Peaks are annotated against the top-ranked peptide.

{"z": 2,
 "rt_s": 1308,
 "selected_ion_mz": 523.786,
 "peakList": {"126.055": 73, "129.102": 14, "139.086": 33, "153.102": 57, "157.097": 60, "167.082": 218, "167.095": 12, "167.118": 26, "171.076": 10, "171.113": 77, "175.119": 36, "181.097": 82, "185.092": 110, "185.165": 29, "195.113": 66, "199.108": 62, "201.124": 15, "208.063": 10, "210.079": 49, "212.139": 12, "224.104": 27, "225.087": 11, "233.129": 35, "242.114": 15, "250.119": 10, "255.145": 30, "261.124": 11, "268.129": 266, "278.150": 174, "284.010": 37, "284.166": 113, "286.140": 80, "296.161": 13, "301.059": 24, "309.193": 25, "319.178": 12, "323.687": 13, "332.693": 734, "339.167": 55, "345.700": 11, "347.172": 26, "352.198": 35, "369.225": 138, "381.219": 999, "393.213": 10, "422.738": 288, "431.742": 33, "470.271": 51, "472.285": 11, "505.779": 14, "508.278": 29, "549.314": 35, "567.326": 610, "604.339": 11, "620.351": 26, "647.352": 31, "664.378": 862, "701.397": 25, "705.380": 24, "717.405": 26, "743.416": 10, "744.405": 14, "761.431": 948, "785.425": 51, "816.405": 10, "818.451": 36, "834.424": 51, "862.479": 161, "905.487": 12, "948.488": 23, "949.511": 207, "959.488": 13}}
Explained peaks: 175.119: y1 +R; 369.225: y3 +PP; 470.271: y4 +T; 567.326: y5 +P; 284.166: y5^2; 664.378: y6 +P; 332.693: y6^2; 761.431: y7 +P; 381.219: y7^2; 862.479: y8 +T; 431.742: y8^2; 949.511: y9 +S; 185.092: b2 +PS; 286.140: b3 +T; 255.145: y2-NH3; 352.198: y3-NH3; 549.314: y5-H2O; 647.352: y6-NH3; 323.687: y6-H2O^2; 743.416: y7-H2O; 744.405: y7-NH3; 422.738: y8-H2O^2; 167.082: b2-H2O; 268.129: b3-H2O; 157.097: a2; 167.118: int. PP-CO; 171.113: int. TP-CO; 181.097: int. TP-H2O; 195.113: int. PP; 199.108: int. TP; 278.150: int. TPP-H2O; 296.161: int. TPP; 393.213: int. TPPP
Proposed peptides:
* PSTPPPTPPR, 99%
Modified residues: none | Chemical formula: C47H75N13O14 | Cleavages seen: 8 of 9 | Protein: BLOC-2 complex member HPS6 (HPS6, Q86YV9) | Organism: Homo sapiens | Observed mass: 1045.557 Da

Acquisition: The biological material was derived from Homo sapiens. Precursor fragmentation: HCD.